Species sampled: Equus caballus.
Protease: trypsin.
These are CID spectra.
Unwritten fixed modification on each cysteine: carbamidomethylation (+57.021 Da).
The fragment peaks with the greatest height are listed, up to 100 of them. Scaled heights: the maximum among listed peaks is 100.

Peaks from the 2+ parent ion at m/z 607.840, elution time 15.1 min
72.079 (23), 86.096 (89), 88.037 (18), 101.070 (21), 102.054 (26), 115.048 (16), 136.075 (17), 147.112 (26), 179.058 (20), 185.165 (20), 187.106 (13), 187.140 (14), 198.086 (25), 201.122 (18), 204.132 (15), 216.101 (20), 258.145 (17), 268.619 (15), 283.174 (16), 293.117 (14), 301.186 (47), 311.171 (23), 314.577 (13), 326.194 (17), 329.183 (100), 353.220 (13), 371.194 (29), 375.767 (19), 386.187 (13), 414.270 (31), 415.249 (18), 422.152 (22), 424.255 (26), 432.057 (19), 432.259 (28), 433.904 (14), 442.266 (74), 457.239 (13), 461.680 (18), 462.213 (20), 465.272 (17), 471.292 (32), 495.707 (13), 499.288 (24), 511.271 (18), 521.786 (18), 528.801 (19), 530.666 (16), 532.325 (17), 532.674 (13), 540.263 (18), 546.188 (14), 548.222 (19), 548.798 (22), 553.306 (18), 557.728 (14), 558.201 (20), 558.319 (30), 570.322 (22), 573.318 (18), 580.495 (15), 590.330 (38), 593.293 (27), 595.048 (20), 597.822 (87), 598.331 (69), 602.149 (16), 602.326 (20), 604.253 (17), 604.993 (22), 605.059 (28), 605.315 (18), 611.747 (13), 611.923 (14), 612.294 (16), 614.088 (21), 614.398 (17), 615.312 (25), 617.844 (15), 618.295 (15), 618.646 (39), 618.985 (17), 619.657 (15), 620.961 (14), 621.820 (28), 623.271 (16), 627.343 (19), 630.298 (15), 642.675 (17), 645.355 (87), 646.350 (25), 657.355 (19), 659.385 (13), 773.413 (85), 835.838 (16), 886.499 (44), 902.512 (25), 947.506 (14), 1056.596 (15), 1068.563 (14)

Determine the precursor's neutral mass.
In daltons, 1213.665, from (m/z − 1.00728) × 2.

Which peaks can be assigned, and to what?
* 147.112 = y_1 +K
* 471.292 = y_4 +PNL
* 558.319 = y_5 +S
* 645.355 = y_6 +S
* 773.413 = y_7 +Q
* 886.499 = y_8 +L
* 1056.596 = y_10 +GL
* 528.801 = y_10^2
* 216.101 = b_3 +ASG
* 329.183 = b_4 +L
* 442.266 = b_5 +L
* 570.322 = b_6 +Q
* 657.355 = b_7 +S
* 1068.563 = b_11
* 627.343 = y_6-H2O
* 198.086 = b_3-H2O
* 311.171 = b_4-H2O
* 424.255 = b_5-H2O
* 301.186 = a_4
* 414.270 = a_5
* 258.145 = int SGL
* 86.096 = imm L/I
* 101.070 = imm Q

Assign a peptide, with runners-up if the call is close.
{"ASGLLQSSPNLK": 0.99}

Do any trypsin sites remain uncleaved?
Count: 0.

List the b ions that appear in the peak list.
b3, b4, b5, b6, b7 and b11.

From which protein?
A-kinase anchoring protein 3 (AKAP3, A0A3Q2HIA1), residues 210 to 221.

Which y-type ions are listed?
y1, y4, y5, y6, y7, y8 and y10.